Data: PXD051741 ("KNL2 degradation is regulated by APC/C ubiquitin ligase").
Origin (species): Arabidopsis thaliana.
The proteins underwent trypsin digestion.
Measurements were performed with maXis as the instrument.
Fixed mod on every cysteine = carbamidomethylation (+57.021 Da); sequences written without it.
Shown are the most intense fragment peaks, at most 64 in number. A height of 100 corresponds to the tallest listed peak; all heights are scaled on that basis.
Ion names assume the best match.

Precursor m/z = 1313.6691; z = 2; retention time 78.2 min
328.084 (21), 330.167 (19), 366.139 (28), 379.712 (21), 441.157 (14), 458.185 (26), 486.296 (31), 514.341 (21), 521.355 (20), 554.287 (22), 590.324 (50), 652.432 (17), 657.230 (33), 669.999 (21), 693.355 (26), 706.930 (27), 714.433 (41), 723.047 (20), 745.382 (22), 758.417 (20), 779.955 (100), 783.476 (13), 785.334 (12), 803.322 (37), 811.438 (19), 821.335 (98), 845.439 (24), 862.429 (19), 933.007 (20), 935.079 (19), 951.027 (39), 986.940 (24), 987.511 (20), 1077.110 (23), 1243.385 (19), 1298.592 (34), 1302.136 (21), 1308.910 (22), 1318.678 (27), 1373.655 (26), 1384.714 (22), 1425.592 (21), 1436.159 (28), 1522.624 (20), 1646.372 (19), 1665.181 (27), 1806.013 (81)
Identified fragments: 486.296 -> y4; 1806.013 -> y16; 821.335 -> b8; 803.322 -> b8-H2O
Ranked matches:
* MEADSSTVPIQPIVVAELMEPLEK, probability 0.60
* other, probability 0.40